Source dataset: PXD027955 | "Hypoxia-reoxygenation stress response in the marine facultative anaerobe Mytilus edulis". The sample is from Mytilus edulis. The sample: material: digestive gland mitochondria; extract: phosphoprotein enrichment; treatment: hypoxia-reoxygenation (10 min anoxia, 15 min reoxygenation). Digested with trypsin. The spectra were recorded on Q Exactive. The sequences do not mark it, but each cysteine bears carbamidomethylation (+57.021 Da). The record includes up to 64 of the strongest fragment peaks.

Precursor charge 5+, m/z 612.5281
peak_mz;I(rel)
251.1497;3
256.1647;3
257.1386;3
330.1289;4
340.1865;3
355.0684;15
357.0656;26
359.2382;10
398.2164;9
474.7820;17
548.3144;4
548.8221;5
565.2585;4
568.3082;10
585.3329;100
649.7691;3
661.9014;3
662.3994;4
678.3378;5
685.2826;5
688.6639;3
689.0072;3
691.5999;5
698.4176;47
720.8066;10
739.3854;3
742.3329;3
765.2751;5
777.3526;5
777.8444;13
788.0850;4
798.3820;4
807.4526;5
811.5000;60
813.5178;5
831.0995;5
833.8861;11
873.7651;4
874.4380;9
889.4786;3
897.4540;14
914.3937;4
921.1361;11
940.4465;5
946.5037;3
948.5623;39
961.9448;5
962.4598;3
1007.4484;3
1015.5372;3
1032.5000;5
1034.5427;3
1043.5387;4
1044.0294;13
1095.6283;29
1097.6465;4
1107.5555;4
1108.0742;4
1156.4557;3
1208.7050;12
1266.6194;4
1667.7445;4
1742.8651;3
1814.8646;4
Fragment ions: 359.2382 -> y3, 585.3329 -> y5, 698.4176 -> y6, 811.5000 -> y7, 948.5623 -> y8, 474.7820 -> y8^2, 1095.6283 -> y9, 548.3144 -> y9^2, 1208.7050 -> y10, 807.4526 -> y13^2, 946.5037 -> y15^2, 1043.5387 -> y17^2, 873.7651 -> y21^3, 897.4540 -> y22^3, 921.1361 -> y23^3, 568.3082 -> y5-17, 1034.5427 -> y17-18^2, 251.1497 -> internal HL, 256.1647 -> internal IAA, 330.1289 -> internal AEE, 340.1865 -> internal IPE, 398.2164 -> internal LFH
Putative peptide: AIIAAEEFKGHDYYEILFHLIPELAR (confidence 0.99)
Mods: none | Molecular formula: C145H216N34O39 | Theoretical neutral mass: 3057.5964 Da | Backbone bonds with an ion: 13 of 25 | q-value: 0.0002 | Precursor neutral mass: 3057.604 Da | Order not shown by the fragments: A1-I3, E6-K9, G10-H11, D12-Y13, Y14-I16, P22-E23, L24-R26